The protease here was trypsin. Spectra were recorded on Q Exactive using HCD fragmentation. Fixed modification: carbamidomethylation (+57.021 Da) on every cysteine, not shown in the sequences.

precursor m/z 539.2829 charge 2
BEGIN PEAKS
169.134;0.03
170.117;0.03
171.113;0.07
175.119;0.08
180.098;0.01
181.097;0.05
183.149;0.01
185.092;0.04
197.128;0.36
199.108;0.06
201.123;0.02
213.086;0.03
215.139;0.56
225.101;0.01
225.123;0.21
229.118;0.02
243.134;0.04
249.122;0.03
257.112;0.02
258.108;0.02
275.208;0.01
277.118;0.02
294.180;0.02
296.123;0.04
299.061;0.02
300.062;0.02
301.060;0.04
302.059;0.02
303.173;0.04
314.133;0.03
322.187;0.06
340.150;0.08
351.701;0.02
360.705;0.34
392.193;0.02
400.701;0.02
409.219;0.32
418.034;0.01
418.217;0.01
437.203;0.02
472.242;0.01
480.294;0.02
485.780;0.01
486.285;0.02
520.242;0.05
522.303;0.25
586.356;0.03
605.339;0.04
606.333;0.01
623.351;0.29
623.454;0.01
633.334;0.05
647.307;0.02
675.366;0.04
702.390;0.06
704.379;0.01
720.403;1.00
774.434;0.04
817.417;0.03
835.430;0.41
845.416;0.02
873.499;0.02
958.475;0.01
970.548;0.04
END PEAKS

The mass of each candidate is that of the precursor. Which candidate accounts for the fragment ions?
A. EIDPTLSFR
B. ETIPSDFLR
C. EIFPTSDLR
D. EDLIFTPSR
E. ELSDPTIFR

EIDPTLSFR, option A. The number of matched b and y ions is 10 for A, 1 for B, 4 for C, 3 for D and 5 for E.

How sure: confident, 99%
Fragment annotation: 175.119 y1 +R, 322.187 y2 +F, 409.219 y3 +S, 522.303 y4 +L, 623.351 y5 +T, 720.403 y6 +P, 360.705 y6++, 835.430 y7 +D, 418.217 y7++, 243.134 b2 +EI, 392.193 y3-NH3, 605.339 y5-H2O, 303.173 y5-H2O++, 702.390 y6-H2O, 351.701 y6-H2O++, 817.417 y7-H2O, 225.123 b2-H2O, 340.150 b3-H2O, 437.203 b4-H2O, 215.139 a2, 171.113 int PT-CO, 181.097 int PT-H2O, 185.092 int DP-CO, 199.108 int PT, 201.123 int LS, 213.086 int DP, 229.118 int ID, 296.123 int DPT-H2O, 314.133 int DPT